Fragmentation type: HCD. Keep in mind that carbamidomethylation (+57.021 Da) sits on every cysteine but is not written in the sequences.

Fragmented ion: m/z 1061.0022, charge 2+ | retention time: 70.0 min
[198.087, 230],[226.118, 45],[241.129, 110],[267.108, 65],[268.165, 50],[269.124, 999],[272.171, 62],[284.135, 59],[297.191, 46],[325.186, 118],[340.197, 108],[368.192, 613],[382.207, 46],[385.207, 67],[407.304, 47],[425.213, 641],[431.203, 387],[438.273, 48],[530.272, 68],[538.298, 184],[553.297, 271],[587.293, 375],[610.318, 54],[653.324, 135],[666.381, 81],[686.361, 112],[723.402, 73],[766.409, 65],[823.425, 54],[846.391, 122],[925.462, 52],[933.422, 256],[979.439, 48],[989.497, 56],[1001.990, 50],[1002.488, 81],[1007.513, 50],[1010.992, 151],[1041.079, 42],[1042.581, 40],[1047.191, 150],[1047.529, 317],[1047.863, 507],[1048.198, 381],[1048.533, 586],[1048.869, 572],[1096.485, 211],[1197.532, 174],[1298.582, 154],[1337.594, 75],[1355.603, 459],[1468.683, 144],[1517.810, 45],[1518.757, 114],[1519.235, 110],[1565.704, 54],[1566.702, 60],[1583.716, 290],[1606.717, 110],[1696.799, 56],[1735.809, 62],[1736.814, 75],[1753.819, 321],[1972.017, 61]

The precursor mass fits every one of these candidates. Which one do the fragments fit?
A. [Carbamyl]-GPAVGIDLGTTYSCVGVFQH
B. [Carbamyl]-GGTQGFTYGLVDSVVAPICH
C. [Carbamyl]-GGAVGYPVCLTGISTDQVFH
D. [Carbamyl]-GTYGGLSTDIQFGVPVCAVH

A. The counts of b and y ions that match are 24 for A, 1 for B, 3 for C and 1 for D.

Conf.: almost certain
Ions assigned: 284.14 y2, 431.20 y3, 530.27 y4, 587.29 y5, 686.36 y6, 846.39 y7, 933.42 y8, 1096.49 y9, 1197.53 y10, 1298.58 y11, 1355.60 y12, 1468.68 y13, 1583.72 y14, 1696.80 y15, 1753.82 y16, 1010.99 y19^2+, 198.09 b2, 269.12 b3, 368.19 b4, 425.21 b5, 538.30 b6, 653.32 b7, 766.41 b8, 823.43 b9, 267.11 y2-NH3, 1337.59 y12-H2O, 1565.70 y14-H2O, 1735.81 y16-H2O, 1001.99 y19-H2O^2+, 1007.51 b11-H2O, 241.13 a3, 340.20 a4, 268.17 internal PAV, 325.19 internal PAVG, 385.21 internal VGID, 438.27 internal PAVGI, 553.30 internal PAVGID, 1002.49 y19-H2O^2+ isotope, 1566.70 y14-H2O isotope, 1736.81 y16-H2O isotope